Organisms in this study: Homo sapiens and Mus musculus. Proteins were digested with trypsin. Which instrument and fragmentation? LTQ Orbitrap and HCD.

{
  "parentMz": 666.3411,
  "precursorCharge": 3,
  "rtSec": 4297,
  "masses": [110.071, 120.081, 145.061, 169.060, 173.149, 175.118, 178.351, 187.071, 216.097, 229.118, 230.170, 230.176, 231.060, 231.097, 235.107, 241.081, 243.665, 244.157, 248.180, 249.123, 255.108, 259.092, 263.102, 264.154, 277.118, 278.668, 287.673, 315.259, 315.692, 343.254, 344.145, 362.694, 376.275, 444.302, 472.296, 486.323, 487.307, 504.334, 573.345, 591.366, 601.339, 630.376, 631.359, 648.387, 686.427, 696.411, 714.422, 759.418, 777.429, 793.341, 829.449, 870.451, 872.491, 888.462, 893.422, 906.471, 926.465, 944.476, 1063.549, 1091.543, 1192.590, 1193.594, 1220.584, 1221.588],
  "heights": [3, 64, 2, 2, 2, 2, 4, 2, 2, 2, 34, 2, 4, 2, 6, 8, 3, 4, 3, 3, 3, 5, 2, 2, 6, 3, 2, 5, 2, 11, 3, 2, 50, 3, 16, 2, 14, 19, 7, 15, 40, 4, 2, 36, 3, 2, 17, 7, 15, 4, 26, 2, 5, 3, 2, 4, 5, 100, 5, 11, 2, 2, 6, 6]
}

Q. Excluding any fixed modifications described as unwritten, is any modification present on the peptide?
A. Yes (a TMT 6/10/11-plex tag on the N-terminus and a TMT 6/10/11-plex tag on K13).

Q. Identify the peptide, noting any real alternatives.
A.
  [+229.1629]-LEELDDFEEGSQK[+229.1629] | near certain, 99%

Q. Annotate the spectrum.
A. 944.476 b6; 120.081 Imm-F; 376.275 y1; 601.339 b3; 648.387 y4; 230.170 tag ion; 829.449 b5; 504.334 y2; 714.422 b4; 472.296 b2; 777.429 y5; 591.366 y3; 487.307 y2-NH3; 1091.543 b7; 343.254 b1; 241.081 internal-EE-H2O; 759.418 y5-H2O; 573.345 a3; 1221.588 b8 iso1; 235.107 internal-DF-CO; 1220.584 b8; 277.118 internal-FE; 315.259 a1; 926.465 b6-H2O; 259.092 internal-EE; 1063.549 a7; 906.471 y6; 630.376 y4-H2O; 231.060 internal-DD; 244.157 y2-NH3²⁺; 888.462 y6-H2O; 686.427 a4; 444.302 a2; 344.145 internal-LDD; 249.123 internal-FE-CO; 229.118 internal-LD; 169.060 internal-EG-H2O; 1193.594 a8 iso1; 1192.590 a8; 231.097 internal-EE-CO; 696.411 b4-H2O; 315.692 y4-H2O²⁺; 631.359 y4-NH3; 187.071 internal-EG; 486.323 y2-H2O; 287.673 y3-NH3²⁺; 145.061 internal-GS; 216.097 internal-SQ; 263.102 internal-DF

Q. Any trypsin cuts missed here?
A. No missed sites.